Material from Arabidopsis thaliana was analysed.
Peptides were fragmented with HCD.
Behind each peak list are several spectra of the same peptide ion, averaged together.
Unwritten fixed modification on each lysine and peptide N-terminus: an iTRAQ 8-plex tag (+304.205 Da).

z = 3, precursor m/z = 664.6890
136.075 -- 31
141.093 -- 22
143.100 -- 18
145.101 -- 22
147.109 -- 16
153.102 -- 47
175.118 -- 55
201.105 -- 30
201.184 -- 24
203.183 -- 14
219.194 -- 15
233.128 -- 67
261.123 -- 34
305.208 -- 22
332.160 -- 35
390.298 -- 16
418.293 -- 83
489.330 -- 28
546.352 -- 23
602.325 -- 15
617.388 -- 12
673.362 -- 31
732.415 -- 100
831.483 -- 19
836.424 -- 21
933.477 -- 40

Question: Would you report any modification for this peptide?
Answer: Nope.

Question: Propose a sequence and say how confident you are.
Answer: IAGADVPMPYAANLER
P(correct): 0.99
Runners-up: none

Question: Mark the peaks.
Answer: 136.08 -> Imm-Y, 175.12 -> y1, 233.13 -> internal PY-CO, 261.12 -> internal PY, 305.21 -> tag ion, 332.16 -> internal PYA, 390.30 -> a1, 418.29 -> b1, 489.33 -> b2, 546.35 -> b3, 602.33 -> y5, 617.39 -> b4, 673.36 -> y6, 732.42 -> b5, 831.48 -> b6, 836.42 -> y7, 933.48 -> y8

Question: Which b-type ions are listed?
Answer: b1, b2, b3, b4, b5 and b6.

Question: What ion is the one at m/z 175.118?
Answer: The ion y1 accounts for m/z 175.118: the last residue (R), charge 1+.

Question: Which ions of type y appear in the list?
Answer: y1, y5, y6, y7 and y8.